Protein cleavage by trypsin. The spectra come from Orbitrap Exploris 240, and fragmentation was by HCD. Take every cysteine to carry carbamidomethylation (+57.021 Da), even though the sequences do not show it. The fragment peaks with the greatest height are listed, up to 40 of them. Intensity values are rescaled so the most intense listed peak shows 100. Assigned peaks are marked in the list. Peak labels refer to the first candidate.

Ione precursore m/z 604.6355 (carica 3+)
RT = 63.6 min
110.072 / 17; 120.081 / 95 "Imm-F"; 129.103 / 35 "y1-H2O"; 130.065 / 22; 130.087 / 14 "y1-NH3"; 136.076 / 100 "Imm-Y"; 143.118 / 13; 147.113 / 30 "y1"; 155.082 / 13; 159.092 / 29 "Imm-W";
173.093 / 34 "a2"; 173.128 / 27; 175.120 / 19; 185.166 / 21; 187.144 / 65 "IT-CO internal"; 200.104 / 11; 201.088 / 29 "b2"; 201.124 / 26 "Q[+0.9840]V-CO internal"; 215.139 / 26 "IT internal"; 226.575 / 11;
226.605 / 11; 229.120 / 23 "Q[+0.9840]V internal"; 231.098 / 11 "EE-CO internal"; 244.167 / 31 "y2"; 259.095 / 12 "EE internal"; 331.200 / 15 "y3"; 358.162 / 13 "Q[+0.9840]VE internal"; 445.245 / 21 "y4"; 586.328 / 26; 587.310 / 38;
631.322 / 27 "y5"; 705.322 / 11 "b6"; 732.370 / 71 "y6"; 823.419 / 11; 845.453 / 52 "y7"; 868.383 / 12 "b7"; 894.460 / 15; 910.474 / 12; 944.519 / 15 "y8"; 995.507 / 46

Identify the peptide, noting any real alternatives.
AQ[+0.9840]VEEFYVITWNSPK, 0.95

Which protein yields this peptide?
Photosystem I reaction center subunit II-1, chloroplastic (psaD1, Q9S7H1), residues 92 to 106 (other genes whose proteins hold it: 2).

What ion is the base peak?
That's Imm-Y at m/z 136.076, in other words the immonium ion of tyrosine.